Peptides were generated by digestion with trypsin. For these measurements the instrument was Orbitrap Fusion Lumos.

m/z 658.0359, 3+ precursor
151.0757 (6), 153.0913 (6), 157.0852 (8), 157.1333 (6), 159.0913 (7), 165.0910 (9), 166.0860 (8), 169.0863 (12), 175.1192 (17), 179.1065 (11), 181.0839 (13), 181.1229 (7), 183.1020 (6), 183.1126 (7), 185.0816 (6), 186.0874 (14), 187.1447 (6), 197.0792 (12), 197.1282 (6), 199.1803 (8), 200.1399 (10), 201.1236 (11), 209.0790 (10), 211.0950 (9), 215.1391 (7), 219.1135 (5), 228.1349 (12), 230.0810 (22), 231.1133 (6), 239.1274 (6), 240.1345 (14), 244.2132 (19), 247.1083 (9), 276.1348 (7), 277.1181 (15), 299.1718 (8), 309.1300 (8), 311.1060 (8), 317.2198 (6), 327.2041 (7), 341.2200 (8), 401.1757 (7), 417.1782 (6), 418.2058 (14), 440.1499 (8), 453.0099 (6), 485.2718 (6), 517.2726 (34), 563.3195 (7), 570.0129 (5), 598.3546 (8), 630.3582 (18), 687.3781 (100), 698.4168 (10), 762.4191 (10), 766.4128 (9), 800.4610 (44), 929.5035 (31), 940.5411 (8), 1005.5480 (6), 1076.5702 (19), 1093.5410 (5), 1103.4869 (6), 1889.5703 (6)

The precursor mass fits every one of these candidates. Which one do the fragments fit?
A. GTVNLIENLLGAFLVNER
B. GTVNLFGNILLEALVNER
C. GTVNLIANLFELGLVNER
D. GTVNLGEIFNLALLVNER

Candidate C. Matched b and y ion counts: 6 for A, 5 for B, 10 for C and 5 for D.

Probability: 99%
What each peak is:
175.1192,y1+
183.1126,internal TV-H2O
186.0874,internal AN
200.1399,internal NL-CO
201.1236,internal TV
228.1349,internal NL
240.1345,b3-H2O+
277.1181,internal FE
299.1718,internal IAN
327.2041,internal VNL
341.2200,internal NLI
401.1757,y3-NH3+
418.2058,y3+
485.2718,b5+
517.2726,y4+
598.3546,b6+
630.3582,y5+
687.3781,y6+
766.4128,b8-NH3+
800.4610,y7+
929.5035,y8+
1076.5702,y9+